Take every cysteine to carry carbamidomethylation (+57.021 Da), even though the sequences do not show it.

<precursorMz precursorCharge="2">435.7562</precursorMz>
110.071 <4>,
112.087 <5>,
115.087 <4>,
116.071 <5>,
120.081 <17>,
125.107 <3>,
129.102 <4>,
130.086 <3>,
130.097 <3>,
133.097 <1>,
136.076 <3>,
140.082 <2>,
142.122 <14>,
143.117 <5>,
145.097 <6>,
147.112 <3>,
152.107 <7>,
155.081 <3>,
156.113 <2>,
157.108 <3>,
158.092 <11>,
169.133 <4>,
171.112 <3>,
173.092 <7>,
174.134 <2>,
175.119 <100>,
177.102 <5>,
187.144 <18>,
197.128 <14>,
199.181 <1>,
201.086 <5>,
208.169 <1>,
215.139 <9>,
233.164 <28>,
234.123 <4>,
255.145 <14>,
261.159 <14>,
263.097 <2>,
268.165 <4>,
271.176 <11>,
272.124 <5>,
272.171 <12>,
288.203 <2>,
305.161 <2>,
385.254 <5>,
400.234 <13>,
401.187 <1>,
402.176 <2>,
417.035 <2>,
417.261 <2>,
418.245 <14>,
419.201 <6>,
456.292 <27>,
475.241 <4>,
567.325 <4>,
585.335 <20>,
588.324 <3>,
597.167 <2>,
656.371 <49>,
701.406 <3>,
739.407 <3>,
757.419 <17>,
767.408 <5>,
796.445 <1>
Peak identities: {"175.12": "y1", "272.17": "y2", "385.25": "y3", "456.29": "y4", "585.34": "y5", "656.37": "y6", "757.42": "y7", "215.14": "b2", "157.11": "y1-H2O", "158.09": "y1-NH3", "255.15": "y2-NH3", "567.33": "y5-H2O", "739.41": "y7-H2O", "197.13": "b2-H2O", "268.17": "b3-H2O", "187.14": "a2", "145.10": "internal TA-CO", "155.08": "internal TA-H2O", "173.09": "internal TA", "201.09": "internal AE", "272.12": "internal AEA", "112.09": "immonium R-NH3"}
Best match: LTAEALPR (prob. 99%)
Molecular formula: C38H67N11O12
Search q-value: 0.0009
Measured neutral mass: 869.498 Da

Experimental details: Digested with trypsin. Spectra were recorded on Q Exactive using HCD fragmentation.